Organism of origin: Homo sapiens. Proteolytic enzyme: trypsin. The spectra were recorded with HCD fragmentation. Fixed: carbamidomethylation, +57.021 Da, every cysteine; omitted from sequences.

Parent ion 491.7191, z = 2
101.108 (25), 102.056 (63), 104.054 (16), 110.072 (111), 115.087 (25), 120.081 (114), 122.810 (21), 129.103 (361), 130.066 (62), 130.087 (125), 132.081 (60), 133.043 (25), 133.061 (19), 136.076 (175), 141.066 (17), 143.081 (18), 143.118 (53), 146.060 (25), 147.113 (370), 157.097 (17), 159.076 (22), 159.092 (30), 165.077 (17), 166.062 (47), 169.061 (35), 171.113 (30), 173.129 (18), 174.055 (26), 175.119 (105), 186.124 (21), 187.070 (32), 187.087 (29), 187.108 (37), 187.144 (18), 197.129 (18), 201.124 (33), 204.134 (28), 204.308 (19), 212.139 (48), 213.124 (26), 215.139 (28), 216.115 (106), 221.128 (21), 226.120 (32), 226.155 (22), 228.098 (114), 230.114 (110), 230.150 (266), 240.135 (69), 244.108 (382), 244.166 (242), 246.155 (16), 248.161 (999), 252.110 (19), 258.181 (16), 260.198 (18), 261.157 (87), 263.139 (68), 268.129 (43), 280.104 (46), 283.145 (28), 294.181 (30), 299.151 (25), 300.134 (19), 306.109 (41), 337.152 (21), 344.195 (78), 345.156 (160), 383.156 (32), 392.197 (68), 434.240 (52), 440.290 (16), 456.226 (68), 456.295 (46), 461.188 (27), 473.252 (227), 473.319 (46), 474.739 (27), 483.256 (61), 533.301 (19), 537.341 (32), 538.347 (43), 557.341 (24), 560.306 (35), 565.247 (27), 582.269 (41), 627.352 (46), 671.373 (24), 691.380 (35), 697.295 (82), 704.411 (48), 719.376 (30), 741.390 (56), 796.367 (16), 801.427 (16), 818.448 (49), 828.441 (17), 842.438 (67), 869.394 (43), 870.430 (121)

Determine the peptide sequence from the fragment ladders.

At charge 2+, a precursor m/z of 491.7191 gives a neutral mass of 981.424 Da.

y ladder, read from the C-terminal end, beginning with water plus a proton (19.018):
y1 147.113: +128.095 = K
y2 261.157: +114.044 = N
y3 392.197: +131.040 = M
y4 582.269: +190.072 = W(+3.99)
y5 697.295: +115.026 = D
y6 796.367: +99.072 = V
End of the y ladder to MH+: 186.06 = possibly W, or A + D, or E + G (order not shown)

Together the steps give {186.06}VDW(+3.99)MNK, with each open stretch written as its mass.

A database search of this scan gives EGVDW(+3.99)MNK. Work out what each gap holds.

- EG: calculated 186.064, observed 186.06
Total: 981.423 Da calculated, 981.424 Da from the precursor.

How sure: 0.90
Annotated peaks: 101.108 is immonium K, 102.056 is a1, 104.054 is immonium M, 129.103 is y1-H2O, 130.087 is y1-NH3, 147.113 is y1, 159.076 is a2, 159.092 is immonium W, 169.061 is b2-H2O, 187.070 is b2, 261.157 is y2, 268.129 is b3-H2O, 383.156 is b4-H2O, 392.197 is y3, 565.247 is y4-NH3, 582.269 is y4, 697.295 is y5, 796.367 is y6